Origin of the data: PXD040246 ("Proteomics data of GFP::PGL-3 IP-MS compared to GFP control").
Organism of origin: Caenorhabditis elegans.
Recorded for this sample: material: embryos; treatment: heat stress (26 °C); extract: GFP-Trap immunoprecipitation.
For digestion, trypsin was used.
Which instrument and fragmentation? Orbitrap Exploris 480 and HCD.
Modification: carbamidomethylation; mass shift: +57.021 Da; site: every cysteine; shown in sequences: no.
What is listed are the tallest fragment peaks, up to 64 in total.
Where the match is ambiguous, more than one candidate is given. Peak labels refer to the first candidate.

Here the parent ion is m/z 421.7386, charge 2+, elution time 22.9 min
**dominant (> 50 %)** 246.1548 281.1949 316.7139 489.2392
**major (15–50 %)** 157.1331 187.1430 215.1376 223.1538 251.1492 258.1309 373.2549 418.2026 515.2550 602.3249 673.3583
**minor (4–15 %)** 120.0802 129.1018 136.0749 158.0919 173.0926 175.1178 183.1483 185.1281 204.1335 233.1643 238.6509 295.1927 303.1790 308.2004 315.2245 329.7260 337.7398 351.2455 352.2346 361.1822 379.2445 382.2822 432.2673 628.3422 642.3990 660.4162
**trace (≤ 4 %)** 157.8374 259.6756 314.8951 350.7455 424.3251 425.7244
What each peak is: y1+ +R 175.1178, y2+ +A 246.1548, y3+ +G 303.1790, y4+ +N[Deamidated] 418.2026, y5+ +P 515.2550, y5++ 258.1309, y6+ +L 628.3422, b2+ +TI 215.1376, y1-NH3+ 158.0919, a2+ 187.1430
Rank 1: TILPN[Deamidated]GAR
How sure: secure, 98%
Could also be: none
PTMs: deamidation on N5
Precursor mass error: -3.7 ppm
Explained intensity: 34%
Bond coverage: 6 of 7
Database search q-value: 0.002
Order taken from the database: T1-I2